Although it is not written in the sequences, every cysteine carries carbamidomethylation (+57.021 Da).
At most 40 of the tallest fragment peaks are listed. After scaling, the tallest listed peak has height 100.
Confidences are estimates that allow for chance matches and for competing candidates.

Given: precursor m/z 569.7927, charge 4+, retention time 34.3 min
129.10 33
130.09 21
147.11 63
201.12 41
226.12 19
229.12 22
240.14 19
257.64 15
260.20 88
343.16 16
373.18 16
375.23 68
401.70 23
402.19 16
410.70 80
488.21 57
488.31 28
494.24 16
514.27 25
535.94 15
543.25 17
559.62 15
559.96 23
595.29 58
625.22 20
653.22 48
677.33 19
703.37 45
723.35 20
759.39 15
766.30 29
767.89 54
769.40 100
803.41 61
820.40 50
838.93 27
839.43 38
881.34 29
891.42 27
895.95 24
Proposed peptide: GSLDLNAAESGVQHKPSAPQGGR
Conf.: 90%
Elemental formula: C94H154N32O34
Mass error: +4.9 ppm
Intensity explained: 36%
Precursor neutral mass: 2275.142 Da
What each peak is: y8 (769.40) | y16^2 (803.41) | y15^2 (767.89) | y14^2 (703.37) | y17^2 isotope (839.43) | y17^2 (838.93) | y5 (514.27) | y18^2 (895.95) | y17^3 isotope (559.96) | b3-H2O (240.14) | int DLN (343.16) | b4 (373.18) | y5^2 (257.64) | y16^3 (535.94) | y17^3 (559.62) | y15-NH3^2 (759.39)

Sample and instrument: The specimen is from Homo sapiens. Ion dissociation was performed by HCD.